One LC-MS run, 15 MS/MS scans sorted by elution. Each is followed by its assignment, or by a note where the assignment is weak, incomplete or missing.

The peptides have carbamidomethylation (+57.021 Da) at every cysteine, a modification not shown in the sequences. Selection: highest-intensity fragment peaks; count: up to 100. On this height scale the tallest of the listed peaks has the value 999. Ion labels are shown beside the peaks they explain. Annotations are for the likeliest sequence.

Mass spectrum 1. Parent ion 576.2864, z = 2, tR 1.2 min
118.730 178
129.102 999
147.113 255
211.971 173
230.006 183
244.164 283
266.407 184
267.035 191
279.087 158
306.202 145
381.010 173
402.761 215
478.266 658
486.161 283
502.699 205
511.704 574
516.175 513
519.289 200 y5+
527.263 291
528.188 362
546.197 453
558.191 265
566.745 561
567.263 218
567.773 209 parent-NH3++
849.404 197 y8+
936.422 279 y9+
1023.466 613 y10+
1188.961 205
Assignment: KSSTNDVSASR (90%)

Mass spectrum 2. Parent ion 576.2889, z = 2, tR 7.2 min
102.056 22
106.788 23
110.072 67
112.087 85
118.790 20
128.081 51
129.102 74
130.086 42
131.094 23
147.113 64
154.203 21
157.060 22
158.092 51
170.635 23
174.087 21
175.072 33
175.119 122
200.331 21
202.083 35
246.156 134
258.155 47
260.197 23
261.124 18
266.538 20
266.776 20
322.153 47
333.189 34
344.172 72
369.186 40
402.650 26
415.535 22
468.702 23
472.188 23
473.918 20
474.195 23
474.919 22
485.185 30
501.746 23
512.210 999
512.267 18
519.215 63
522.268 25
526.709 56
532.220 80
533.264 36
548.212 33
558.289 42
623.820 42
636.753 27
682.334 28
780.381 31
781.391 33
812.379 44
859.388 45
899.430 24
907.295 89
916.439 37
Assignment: unidentified

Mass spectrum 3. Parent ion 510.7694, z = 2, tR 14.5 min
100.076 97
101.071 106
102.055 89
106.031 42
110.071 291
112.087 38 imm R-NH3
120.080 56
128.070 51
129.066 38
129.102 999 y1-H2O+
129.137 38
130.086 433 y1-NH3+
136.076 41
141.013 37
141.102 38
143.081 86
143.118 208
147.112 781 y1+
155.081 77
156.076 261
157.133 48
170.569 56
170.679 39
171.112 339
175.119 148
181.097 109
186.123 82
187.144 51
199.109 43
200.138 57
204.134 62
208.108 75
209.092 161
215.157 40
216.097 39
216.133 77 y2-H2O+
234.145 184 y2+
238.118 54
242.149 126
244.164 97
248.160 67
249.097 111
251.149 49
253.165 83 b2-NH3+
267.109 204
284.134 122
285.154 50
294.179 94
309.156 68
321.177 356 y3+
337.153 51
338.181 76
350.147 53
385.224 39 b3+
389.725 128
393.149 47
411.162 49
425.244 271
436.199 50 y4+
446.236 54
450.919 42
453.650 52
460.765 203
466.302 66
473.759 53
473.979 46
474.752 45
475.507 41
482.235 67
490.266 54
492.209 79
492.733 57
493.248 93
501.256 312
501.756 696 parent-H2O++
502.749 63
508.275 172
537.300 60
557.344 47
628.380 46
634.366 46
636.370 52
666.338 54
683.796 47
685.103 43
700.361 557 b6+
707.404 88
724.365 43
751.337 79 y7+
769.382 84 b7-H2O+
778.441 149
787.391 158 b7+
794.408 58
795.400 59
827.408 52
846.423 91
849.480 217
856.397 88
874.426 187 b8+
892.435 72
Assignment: IRDSLDSSK (90%)
Likely co-fragmented peptide: VAAAAKPTYK, charge 2, m/z 510.30; its peaks: b2+ 171.112, b3+ 242.149, y4+ 508.275, y5+ 636.370, y6+ 707.404, y7+ 778.441, y8+ 849.480

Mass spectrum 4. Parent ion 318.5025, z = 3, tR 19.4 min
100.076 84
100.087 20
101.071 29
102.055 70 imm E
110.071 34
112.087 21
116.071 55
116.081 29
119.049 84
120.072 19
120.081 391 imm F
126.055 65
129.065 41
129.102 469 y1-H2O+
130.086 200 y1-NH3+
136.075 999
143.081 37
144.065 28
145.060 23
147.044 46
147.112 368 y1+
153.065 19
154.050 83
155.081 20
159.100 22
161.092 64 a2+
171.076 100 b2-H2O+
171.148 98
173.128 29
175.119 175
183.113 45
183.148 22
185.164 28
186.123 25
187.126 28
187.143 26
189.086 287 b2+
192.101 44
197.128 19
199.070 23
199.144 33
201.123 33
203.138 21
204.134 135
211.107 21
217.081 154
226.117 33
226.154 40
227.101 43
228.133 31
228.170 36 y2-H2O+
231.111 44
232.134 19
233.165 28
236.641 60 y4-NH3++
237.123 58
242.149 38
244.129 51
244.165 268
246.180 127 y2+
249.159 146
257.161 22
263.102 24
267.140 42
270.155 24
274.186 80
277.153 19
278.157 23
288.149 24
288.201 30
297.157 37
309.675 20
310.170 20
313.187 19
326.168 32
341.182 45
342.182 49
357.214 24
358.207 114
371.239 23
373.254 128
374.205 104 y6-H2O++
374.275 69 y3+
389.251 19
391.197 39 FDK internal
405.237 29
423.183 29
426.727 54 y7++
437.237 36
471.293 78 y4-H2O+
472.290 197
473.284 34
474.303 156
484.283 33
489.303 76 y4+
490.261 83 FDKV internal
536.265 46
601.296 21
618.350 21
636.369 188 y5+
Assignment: TSEFDKVK (99%)

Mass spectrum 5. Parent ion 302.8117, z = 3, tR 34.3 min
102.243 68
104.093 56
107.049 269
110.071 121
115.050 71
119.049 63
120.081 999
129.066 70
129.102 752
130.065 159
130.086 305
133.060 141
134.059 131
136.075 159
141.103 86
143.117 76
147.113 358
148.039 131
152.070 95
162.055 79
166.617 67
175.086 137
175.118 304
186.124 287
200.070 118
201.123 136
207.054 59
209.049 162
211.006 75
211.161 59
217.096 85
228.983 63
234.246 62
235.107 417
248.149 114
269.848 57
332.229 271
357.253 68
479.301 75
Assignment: no peptide assigned

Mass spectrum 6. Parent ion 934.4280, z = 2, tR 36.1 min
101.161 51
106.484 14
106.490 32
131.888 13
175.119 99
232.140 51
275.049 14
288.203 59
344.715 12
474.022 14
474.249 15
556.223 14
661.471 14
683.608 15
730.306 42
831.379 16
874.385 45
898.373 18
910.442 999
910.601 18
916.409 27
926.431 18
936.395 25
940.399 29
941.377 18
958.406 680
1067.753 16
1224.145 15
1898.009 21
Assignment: none found

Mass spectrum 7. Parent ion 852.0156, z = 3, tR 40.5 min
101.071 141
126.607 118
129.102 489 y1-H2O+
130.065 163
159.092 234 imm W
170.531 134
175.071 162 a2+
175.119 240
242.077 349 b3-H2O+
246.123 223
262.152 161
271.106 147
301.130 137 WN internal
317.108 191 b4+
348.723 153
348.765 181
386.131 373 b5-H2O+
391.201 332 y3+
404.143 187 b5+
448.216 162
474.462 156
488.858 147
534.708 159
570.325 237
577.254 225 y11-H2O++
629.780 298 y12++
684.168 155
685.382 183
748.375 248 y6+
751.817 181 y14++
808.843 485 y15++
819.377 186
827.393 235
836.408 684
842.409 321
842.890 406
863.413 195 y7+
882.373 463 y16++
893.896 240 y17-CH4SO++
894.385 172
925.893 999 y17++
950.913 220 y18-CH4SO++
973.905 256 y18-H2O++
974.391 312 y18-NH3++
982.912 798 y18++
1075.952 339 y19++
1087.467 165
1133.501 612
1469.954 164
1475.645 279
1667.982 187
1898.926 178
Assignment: DSGGSWNSFNEDSGGGHDNSRPM(+15.99)K (90%)

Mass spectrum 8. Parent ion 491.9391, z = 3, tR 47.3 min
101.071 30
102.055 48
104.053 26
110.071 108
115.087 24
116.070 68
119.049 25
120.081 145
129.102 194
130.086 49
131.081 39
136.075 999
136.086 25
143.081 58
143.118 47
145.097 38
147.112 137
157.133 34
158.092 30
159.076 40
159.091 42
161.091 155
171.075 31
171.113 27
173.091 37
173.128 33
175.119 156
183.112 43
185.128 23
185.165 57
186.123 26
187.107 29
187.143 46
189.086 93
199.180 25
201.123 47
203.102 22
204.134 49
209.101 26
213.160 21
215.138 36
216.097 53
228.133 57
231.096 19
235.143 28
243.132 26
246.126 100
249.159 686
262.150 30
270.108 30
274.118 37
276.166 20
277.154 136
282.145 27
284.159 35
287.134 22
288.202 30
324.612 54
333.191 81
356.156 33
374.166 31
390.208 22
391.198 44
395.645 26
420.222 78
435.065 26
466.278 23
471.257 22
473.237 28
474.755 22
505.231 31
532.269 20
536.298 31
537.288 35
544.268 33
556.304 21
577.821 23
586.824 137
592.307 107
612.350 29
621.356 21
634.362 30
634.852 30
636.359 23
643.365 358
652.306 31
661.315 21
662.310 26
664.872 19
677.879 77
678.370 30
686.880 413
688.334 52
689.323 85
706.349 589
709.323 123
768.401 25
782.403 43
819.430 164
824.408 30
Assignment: no peptide assigned

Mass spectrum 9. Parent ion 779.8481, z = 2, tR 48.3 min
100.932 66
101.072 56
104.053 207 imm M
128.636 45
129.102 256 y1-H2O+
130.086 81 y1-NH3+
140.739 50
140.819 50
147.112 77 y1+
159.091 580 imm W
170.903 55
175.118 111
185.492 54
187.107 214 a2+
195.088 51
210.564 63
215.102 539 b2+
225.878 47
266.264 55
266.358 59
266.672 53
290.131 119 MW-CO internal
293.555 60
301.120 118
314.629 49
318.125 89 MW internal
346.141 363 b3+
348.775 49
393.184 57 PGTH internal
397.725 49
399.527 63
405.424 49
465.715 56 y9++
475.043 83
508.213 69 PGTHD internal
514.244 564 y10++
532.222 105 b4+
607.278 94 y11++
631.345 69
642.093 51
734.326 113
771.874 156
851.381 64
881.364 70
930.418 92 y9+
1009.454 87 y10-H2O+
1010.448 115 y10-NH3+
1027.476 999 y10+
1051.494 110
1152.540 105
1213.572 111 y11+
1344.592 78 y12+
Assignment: DVMWPGTHDSATNK (70%)

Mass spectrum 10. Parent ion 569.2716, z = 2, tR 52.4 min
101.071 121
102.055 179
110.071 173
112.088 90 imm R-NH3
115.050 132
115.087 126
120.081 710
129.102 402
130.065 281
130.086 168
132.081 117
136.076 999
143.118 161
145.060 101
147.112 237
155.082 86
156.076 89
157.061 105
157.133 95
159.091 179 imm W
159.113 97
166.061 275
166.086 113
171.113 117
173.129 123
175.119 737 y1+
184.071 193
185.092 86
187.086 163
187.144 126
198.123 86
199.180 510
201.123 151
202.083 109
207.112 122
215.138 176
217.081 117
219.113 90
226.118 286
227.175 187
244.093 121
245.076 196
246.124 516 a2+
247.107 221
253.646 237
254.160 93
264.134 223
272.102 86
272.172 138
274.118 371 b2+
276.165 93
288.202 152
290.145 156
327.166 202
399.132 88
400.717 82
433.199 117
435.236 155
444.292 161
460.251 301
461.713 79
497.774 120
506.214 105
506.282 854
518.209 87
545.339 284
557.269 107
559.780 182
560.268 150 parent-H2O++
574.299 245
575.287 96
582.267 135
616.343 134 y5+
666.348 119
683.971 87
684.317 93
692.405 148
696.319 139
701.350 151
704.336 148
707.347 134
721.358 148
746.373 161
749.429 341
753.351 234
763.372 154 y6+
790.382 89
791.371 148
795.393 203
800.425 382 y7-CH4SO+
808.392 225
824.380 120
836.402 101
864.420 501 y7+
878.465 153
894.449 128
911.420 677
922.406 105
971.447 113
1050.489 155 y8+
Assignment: SWTM(+15.99)NDIVR (80%)

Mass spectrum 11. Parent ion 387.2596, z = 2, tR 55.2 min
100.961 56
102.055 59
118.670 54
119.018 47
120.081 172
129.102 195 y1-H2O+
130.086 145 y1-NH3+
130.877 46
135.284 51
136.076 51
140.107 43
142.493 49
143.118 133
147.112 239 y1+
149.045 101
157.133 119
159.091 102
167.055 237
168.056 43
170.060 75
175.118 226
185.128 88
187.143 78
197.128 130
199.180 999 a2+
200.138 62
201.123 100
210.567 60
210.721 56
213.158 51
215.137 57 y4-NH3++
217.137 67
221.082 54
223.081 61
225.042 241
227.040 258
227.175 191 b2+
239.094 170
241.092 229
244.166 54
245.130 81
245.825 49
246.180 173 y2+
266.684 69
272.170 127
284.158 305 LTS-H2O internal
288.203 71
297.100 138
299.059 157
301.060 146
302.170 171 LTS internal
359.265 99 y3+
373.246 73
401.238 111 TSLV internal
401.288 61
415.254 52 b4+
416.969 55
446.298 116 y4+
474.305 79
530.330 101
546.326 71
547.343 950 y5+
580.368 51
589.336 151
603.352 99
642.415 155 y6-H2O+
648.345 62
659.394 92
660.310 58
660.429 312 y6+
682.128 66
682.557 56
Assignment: LLTSLVK (95%)

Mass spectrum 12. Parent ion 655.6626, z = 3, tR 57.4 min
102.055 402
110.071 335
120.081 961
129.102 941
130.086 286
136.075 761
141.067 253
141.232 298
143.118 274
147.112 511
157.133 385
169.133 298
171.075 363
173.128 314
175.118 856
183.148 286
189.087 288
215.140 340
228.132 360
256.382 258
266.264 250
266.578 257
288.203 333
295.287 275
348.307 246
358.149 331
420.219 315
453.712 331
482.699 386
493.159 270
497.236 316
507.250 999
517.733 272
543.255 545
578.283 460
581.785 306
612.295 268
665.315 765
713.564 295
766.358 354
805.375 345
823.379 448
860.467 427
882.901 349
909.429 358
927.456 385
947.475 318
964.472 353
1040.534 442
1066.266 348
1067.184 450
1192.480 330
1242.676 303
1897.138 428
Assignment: unassigned

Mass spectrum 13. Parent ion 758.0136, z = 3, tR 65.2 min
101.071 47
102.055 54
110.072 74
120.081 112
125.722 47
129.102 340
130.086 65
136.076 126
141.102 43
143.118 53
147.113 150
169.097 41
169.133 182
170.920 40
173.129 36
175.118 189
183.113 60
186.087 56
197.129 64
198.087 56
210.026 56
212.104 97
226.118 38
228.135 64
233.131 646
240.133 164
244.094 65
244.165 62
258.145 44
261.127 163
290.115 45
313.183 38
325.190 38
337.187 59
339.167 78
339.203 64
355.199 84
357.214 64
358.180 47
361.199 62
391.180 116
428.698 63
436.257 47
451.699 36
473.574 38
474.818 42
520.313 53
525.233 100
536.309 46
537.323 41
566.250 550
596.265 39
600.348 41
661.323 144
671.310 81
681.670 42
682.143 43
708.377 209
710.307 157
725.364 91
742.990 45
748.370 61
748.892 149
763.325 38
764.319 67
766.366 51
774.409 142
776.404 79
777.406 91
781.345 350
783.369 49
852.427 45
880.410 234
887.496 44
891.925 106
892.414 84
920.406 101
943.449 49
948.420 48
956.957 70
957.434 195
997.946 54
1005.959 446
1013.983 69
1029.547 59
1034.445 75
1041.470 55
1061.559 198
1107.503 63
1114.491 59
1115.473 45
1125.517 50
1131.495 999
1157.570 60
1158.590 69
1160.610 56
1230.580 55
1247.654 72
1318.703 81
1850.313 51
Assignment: not identified

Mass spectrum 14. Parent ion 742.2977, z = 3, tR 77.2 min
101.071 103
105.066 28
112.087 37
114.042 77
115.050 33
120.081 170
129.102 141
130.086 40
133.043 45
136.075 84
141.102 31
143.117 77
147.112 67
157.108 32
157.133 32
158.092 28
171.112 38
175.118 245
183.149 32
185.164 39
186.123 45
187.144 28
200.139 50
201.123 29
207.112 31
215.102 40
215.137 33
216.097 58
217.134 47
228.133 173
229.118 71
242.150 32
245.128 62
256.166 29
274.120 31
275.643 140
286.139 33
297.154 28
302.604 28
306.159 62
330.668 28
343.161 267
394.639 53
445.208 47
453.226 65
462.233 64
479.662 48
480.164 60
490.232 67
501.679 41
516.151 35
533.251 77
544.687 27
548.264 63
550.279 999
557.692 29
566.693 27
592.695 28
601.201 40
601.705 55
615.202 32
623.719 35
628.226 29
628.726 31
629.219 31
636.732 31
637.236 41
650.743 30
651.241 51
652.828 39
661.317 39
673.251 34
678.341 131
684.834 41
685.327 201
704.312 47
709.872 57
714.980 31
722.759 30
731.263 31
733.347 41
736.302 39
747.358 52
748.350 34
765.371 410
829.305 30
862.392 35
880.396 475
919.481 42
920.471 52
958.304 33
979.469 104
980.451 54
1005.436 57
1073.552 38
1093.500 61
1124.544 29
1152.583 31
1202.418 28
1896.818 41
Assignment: no confident match

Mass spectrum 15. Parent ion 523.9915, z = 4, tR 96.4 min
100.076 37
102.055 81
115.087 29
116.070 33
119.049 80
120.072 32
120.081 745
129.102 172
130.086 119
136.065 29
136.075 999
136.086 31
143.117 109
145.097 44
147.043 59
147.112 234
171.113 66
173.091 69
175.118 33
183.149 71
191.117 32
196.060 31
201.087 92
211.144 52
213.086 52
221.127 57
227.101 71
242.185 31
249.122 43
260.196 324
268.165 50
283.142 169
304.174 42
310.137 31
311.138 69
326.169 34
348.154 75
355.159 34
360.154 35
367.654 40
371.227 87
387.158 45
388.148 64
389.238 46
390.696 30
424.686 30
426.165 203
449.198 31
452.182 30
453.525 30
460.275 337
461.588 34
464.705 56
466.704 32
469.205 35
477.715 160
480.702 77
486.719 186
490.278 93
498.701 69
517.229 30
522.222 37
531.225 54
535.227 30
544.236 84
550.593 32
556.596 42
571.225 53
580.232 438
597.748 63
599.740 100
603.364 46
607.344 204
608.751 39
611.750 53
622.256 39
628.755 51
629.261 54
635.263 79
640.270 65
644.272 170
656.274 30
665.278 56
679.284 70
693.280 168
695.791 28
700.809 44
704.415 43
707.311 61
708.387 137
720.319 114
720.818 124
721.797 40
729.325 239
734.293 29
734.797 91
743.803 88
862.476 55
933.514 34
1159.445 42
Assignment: unknown
Several fragments fit a peptide of similar m/z: ATPEQIASATLAMLR, charge 3, m/z 524.95; its peaks: b2+ 173.091, y1+ 175.118, y4+ 490.278, y5+ 603.364, y6+ 704.415, y8+ 862.476, y9+ 933.514

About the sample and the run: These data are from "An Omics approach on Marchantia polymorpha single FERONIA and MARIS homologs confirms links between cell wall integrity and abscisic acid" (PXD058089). In terms of species, the sample is from Marchantia polymorpha. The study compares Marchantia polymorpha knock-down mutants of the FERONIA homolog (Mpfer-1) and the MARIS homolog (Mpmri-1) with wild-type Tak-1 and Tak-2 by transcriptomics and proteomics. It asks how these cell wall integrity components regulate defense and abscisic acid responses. Sample conditions: run type: fraction series; material: thallus with rhizoids; pooled conditions: Tak-1, Tak-2, Mpfer-1, Mpmri-1; extract: strong cation exchange fractionation; fraction: SCX fraction 7. enzyme=trypsin. Peptides were fragmented with HCD and the spectra were recorded on Q Exactive Plus.